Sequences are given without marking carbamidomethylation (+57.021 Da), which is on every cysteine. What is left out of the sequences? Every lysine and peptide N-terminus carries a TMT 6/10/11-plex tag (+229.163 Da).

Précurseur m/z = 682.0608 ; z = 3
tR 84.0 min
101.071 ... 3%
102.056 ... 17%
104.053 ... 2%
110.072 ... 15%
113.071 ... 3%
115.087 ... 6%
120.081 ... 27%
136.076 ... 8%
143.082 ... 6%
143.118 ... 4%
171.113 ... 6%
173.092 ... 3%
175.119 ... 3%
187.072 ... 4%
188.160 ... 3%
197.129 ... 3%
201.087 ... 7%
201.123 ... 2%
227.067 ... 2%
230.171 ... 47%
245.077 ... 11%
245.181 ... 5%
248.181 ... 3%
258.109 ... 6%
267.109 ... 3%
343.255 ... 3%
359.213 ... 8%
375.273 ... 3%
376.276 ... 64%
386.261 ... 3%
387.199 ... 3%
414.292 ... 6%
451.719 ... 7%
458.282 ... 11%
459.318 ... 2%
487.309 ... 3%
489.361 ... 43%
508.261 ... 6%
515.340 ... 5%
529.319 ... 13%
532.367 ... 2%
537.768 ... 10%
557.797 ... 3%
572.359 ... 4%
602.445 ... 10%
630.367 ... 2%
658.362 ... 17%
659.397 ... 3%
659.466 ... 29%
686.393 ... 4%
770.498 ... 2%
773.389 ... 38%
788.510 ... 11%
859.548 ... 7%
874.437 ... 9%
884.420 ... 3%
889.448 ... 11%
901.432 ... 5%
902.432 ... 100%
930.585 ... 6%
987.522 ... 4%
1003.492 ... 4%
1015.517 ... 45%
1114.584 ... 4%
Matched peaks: 376.276 [y1 +K] | 489.361 [y2 +L] | 245.181 [y2(2+)] | 602.445 [y3 +L] | 659.466 [y4 +G] | 788.510 [y5 +E] | 859.548 [y6 +A] | 930.585 [y7 +A] | 359.213 [b1 +E] | 458.282 [b2 +V] | 529.319 [b3 +A] | 658.362 [b4 +E] | 773.389 [b5 +D] | 902.432 [b6 +E] | 1015.517 [b7 +L] | 1114.584 [b8 +V] | 770.498 [y5-18] | 884.420 [b6-18] | 630.367 [a4] | 874.437 [a6] | 987.522 [a7] | 115.087 [int. AA-28] | 143.082 [int. AA] | 143.118 [int. VA-28] | 171.113 [int. VA] | 173.092 [int. AE-28] | 187.072 [int. EG] | 201.087 [int. AE] | 227.067 [int. ED-18] | 245.077 [int. ED] | 258.109 [int. AEG] | 102.056 [imm E] | 230.171 [cleaved tag]
Top hit: EVAEDELVAAEGLLK - high, 99%
Mods: only the fixed ones
Molecular formula: C85[13C]8H156N18[15N]2O30
Matched intensity: 77%
Backbone bonds with an ion: 14 of 14
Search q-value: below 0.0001
From protein: Laminin subunit alpha-2 (Lama2, Q60675)
Location: 1734-1748
Species: Mus musculus

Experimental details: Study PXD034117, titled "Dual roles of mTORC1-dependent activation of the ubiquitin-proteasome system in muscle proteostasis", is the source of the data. The sample analysed here came from Mus musculus. The digesting enzyme was trypsin. The spectra were recorded on Q Exactive HF.